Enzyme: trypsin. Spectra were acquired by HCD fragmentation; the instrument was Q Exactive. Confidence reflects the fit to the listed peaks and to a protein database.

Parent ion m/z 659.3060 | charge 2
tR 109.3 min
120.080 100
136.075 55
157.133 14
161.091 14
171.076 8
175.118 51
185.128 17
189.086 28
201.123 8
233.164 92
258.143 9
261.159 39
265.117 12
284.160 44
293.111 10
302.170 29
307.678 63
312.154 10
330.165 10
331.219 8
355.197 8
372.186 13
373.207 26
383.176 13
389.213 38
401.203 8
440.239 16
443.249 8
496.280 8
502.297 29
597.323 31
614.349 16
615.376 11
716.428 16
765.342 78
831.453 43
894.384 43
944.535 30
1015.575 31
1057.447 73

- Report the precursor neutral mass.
  1316.597 Da, obtained as 2 × (m/z − 1.00728).

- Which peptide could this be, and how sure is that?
  FLYEC(triox)PWRR
Match confidence: 0.90
Also possible: none

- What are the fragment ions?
  120.080 [Imm-F], 136.075 [Imm-Y], 175.118 [y1], 233.164 [a2], 261.159 [b2], 265.117 [int(YE-CO)], 293.111 [int(YE)], 307.678 [y4++], 331.219 [y2], 383.176 [y5++], 440.239 [int(PWR)], 597.323 [y4-NH3], 614.349 [y4], 765.342 [y5], 894.384 [y6], 1057.447 [y7]

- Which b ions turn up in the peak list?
  b2.

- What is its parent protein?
  Pyruvate carboxylase, mitochondrial (Pc, Q05920), residues 618 to 626 (other genes whose proteins hold it: 1).

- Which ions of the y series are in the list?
  y1, y2, y4, y5, y6 and y7.